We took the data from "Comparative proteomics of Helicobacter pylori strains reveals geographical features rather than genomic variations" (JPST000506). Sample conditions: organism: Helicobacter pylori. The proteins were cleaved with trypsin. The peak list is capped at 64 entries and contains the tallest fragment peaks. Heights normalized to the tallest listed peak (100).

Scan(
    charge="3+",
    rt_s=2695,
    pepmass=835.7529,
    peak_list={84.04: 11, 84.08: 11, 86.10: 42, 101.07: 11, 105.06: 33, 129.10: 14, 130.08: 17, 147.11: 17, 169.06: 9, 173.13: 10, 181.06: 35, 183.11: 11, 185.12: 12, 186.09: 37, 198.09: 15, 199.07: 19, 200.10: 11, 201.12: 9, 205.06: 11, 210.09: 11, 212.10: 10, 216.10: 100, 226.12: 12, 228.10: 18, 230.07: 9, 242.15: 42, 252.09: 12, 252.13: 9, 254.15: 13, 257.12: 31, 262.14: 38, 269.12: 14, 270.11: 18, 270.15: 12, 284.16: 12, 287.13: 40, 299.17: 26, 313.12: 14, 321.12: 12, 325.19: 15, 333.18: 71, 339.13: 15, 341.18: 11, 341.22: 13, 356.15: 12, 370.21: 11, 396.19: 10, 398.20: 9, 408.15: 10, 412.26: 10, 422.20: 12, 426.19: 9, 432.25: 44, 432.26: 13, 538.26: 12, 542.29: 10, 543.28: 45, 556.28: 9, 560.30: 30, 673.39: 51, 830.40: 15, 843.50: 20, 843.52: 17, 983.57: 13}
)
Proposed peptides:
1. SQASSLGQAIANTNDGM(+15.99)GIIQVADK [highly likely]
Elemental formula: C102H173N31O40S
Precursor error: +7.7 ppm
Matched intensity: 66%
From protein: Flagellin A (flaA, P0A0S1)
Position in protein: 56-80
Measured neutral mass: 2504.237 Da
Residues whose order the peaks leave open: S1-Q2, S4-A9, I10-M17, G18-I19
Annotation:
mz,ion
84.04,imm(Q-17)
84.08,imm(K-17)
86.10,imm(L/I)
130.08,y1-17
147.11,y1
186.09,internal GQ
198.09,b2-18
199.07,b2-17
200.10,internal QA
205.06,internal GM(+15.99)
216.10,b2
242.15,internal IQ
257.12,internal GQA
262.14,y2
269.12,b3-18
270.11,b3-17
287.13,b3
299.17,internal LGQ
333.18,y3
341.22,internal IQV
356.15,b4-18
370.21,internal LGQA
412.26,internal GIIQ
432.25,y4
542.29,y5-18
543.28,y5-17
556.28,b6-18
560.30,y5
673.39,y6
830.40,b9
843.50,y8